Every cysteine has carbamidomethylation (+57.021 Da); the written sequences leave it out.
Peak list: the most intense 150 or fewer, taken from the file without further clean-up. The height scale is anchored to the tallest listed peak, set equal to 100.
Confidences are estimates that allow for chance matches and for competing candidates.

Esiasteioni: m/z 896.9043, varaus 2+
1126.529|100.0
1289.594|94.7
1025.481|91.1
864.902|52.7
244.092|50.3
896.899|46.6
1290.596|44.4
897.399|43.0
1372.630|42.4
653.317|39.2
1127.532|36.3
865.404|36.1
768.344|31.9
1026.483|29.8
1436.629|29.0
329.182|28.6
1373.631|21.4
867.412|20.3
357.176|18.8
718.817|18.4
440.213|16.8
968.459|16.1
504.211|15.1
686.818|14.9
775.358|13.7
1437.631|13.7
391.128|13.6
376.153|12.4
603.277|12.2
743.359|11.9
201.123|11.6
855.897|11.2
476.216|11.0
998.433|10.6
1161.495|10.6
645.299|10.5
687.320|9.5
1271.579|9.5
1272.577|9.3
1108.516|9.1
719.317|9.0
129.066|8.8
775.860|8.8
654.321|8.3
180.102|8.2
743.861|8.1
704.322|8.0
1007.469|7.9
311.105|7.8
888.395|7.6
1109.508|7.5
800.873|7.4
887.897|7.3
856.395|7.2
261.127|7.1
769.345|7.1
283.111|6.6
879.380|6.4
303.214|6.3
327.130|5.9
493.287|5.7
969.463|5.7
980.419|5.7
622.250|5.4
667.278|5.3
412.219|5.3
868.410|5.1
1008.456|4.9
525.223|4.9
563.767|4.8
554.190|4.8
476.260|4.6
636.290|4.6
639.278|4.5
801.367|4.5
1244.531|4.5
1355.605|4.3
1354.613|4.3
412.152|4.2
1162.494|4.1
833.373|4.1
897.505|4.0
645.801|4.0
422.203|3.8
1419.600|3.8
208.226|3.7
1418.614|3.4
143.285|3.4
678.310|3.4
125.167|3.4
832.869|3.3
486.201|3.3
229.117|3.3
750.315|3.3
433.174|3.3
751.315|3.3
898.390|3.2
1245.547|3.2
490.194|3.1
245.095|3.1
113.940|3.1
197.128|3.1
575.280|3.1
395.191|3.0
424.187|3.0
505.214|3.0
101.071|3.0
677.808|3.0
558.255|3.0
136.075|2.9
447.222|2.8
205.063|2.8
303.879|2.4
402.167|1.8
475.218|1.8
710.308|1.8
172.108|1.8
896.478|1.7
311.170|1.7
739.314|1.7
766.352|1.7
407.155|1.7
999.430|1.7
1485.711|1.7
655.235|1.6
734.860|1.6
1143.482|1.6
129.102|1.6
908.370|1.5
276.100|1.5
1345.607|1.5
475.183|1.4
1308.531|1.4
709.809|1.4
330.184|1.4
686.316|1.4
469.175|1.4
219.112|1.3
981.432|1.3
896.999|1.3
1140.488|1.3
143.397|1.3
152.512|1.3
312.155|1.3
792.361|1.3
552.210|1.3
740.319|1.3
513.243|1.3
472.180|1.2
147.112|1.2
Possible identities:
* GADIM[Oxidation]YTGTVDCW[Trp->Kynurenin]RK (confidence 90%)
Matched intensity: 85% | Cleavages seen: 13 of 14 | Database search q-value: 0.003 | Precursor neutral mass: 1791.794 Da | Order not shown by the fragments: G1-A2
Fragment annotation:
101.07	a2
129.07	b2
129.10	y1-H2O
136.08	imm. Y
147.11	y1
201.12	internal-TV
229.12	internal-DI
244.09	b3
245.10	b3 M+1
261.13	internal-IM[Oxidation]
283.11	internal-M[Oxidation]Y-CO
303.21	y2
311.11	internal-M[Oxidation]Y
329.18	a4
330.18	a4 M+1
357.18	b4
376.15	internal-DIM[Oxidation]
412.15	internal-M[Oxidation]YT
424.19	internal-IM[Oxidation]Y
440.21	b5-CH4SO
469.18	internal-M[Oxidation]YTG
476.22	y7-NH3^2+
476.26	y3-NH3
486.20	b5-H2O
493.29	y3
504.21	b5
505.21	b5 M+1
513.24	y8^2+
563.77	y9^2+
603.28	b6-CH4SO
636.29	y4-NH3
639.28	a6
645.30	y10^2+
645.80	y10^2+ M+1
653.32	y4
654.32	y4 M+1
667.28	b6
686.82	y11-CH4SO^2+
687.32	y11-CH4SO^2+ M+1
704.32	b7-CH4SO
709.81	y11-H2O^2+
710.31	y11-NH3^2+
718.82	y11^2+
719.32	y11^2+ M+1
743.36	y12-CH4SO^2+
743.86	y12-CH4SO^2+ M+1
750.32	b7-H2O
766.35	y12-H2O^2+
768.34	y5
769.35	y5 M+1
775.36	y12^2+
775.86	y12^2+ M+1
800.87	y13-CH4SO^2+
832.87	y13^2+
833.37	y13^2+ M+1
864.90	precursor-CH4SO^2+
865.40	precursor-CH4SO^2+ M+1
867.41	y6
868.41	y6 M+1
887.90	precursor-H2O^2+
888.40	precursor-H2O^2+ M+1
896.90	precursor^2+
897.40	precursor^2+ M+1
968.46	y7
969.46	y7 M+1
1007.47	y8-H2O
1008.46	y8-NH3
1025.48	y8
1026.48	y8 M+1
1108.52	y9-H2O
1126.53	y9
1127.53	y9 M+1
1140.49	b11
1271.58	y10-H2O
1272.58	y10-H2O M+1
1289.59	y10
1290.60	y10 M+1
1372.63	y11-CH4SO
1373.63	y11-CH4SO M+1
1418.61	y11-H2O
1419.60	y11-NH3
1436.63	y11
1437.63	y11 M+1
1485.71	y12-CH4SO

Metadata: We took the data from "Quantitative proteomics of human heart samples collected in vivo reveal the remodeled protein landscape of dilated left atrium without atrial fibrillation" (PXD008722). Origin (species): Homo sapiens. Conditions of this sample: material: right atrium biopsy; clinical group: mitral valve regurgitation; fraction: 7. The digesting enzyme was trypsin. Fragmentation by HCD; spectra measured on Q Exactive.